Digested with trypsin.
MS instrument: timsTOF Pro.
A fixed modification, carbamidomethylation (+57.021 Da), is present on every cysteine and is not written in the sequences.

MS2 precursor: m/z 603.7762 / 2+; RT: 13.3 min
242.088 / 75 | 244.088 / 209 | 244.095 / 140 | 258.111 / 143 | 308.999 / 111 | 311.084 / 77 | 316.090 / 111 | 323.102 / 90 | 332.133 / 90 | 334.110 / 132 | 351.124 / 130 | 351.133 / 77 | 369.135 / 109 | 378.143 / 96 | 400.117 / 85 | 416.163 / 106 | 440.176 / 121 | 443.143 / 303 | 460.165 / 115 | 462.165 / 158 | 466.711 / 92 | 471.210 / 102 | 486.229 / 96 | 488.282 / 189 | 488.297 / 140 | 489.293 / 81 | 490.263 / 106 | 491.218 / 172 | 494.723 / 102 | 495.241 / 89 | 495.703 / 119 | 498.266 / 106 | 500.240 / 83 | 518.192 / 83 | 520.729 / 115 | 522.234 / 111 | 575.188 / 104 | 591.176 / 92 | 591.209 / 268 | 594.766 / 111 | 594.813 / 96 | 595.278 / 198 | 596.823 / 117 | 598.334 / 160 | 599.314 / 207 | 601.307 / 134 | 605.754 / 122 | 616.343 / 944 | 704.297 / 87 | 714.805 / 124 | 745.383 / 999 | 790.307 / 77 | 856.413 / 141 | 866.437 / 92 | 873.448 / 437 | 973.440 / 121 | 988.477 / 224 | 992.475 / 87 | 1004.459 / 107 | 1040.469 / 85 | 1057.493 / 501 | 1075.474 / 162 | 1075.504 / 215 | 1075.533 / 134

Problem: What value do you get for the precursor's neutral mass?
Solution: Taking the proton mass 1.00728 off the m/z and then multiplying by 2 gives 1205.538 Da.

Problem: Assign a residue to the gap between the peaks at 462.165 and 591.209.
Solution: The observed gap, 129.044, agrees with the residue mass of glutamate (E), 129.043.

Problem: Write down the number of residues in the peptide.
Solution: Number of residues: 10.

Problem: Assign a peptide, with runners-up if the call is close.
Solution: MSDQEQAEIR, probability 0.99

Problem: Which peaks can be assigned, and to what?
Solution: 244.095 int DQ; 258.111 int QE; 334.110 b3; 460.165 int SDQE; 462.165 b4; 486.229 y8-NH3²⁺; 488.282 y4; 591.209 b5; 594.766 precursor-H2O²⁺; 598.334 y5-H2O; 599.314 y5-NH3; 616.343 y5; 745.383 y6; 790.307 b7; 856.413 y7-NH3; 873.448 y7; 988.477 y8; 1057.493 y9-H2O; 1075.504 y9

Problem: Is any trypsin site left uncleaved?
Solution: None present.

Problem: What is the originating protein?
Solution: DUF465 domain-containing protein (BruAb1_1728, Q57BD8), residues 1 to 10.

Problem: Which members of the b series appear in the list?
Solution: b3, b4, b5 and b7.